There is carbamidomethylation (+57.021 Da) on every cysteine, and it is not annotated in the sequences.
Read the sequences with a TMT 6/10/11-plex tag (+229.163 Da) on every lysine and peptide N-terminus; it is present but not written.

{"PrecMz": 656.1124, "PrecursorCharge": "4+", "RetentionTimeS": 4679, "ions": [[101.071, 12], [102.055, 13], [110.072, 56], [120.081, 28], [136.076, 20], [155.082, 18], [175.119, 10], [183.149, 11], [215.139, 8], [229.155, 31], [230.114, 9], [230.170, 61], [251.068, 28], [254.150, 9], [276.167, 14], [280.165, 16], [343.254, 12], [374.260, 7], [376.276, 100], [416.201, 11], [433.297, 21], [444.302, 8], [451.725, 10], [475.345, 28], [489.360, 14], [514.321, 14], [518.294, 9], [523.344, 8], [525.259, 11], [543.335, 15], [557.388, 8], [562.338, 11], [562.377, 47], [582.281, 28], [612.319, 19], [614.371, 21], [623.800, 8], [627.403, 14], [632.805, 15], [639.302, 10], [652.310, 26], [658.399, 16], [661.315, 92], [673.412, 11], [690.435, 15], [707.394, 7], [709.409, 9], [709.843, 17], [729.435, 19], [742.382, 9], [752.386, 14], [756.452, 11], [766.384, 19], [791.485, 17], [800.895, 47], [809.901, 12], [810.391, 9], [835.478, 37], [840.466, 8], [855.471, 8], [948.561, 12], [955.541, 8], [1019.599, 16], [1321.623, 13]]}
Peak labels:
  376.276 y1 +K
  475.345 y2 +V
  562.377 y3 +S
  690.435 y4 +Q
  791.485 y5 +T
  451.725 b5^2+
  525.259 b6^2+ +F
  582.281 b7^2+ +N
  632.805 b8^2+ +T
  1321.623 b9 +G
  661.315 b9^2+
  709.843 b10^2+ +P
  766.384 b11^2+ +L
  809.901 b12^2+ +S
  673.412 y4-17
  623.800 b8-18^2+
  652.310 b9-18^2+
  800.895 b12-18^2+
  155.082 int. GP
  215.139 int. LT
  230.114 int. TQ
  101.071 imm. Q
  102.055 imm. E
  120.081 imm. F
  230.170 intact tag
Peptide call: REEEEFNTGPLSVLTQSVK (confidence 99%)
Formula: C109[13C]8H191N27[15N]2O38; Share of listed intensity explained: 54%; From protein: Small nuclear ribonucleoprotein Sm D2 (Snrpd2, P62317); Order taken from the database: R1-E5, V13-L14
Probable co-eluting peptide: LTLYDIAHTPGVAADLSHIETR [z=4] - y1 175.119, y2 276.167, b2 444.302, y4 518.294, b3 557.388, y6 742.382, b5 835.478, y7 855.471, b6 948.561, b7 1019.599

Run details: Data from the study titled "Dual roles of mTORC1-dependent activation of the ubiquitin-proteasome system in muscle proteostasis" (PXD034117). organism=Mus musculus. Sample conditions: material: skeletal muscle. The digesting enzyme was trypsin. Spectrometer: Q Exactive HF.